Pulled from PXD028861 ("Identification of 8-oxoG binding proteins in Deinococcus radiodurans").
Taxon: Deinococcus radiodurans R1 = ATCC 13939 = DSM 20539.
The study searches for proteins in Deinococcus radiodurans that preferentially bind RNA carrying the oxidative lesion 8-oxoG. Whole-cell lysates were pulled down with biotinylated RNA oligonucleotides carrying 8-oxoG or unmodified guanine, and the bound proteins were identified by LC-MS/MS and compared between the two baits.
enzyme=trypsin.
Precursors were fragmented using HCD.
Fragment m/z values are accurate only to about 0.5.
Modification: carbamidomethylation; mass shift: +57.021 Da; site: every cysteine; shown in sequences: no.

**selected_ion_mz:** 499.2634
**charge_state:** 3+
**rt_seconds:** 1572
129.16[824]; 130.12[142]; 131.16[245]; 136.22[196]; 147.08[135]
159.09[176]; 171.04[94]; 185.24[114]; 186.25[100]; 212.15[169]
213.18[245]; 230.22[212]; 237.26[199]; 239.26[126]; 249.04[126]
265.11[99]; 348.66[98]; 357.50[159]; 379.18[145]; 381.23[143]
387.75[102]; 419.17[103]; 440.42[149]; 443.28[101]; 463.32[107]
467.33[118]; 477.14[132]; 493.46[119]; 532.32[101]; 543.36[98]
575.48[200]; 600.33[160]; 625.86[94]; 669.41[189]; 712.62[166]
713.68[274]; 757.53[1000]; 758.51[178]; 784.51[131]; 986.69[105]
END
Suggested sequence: ASSTYTKPQLTGGGK
Certainty: firm
Mods: none
Calculated monoisotopic mass: 1494.7678 Da
Precursor mass error: +0.4 ppm
Matched intensity: 53%
From protein: Flavin monoamine oxidase-related protein (DR_A0274, Q9RYN6)
Order not fixed by the main ion series: A1-S2, P8-Q9, T11-G14
Peak assignments:
129.16 → y1-H2O
131.16 → a2 or y3++
136.22 → Imm-Y
147.08 → y1
159.09 → b2
379.18 → y8++
419.17 → y5
443.28 → y9++
493.46 → parent-H2O+++
532.32 → y6
575.48 → y11++
625.86 → y12++
669.41 → y13++
757.53 → y8
758.51 → y8 iso1
986.69 → y10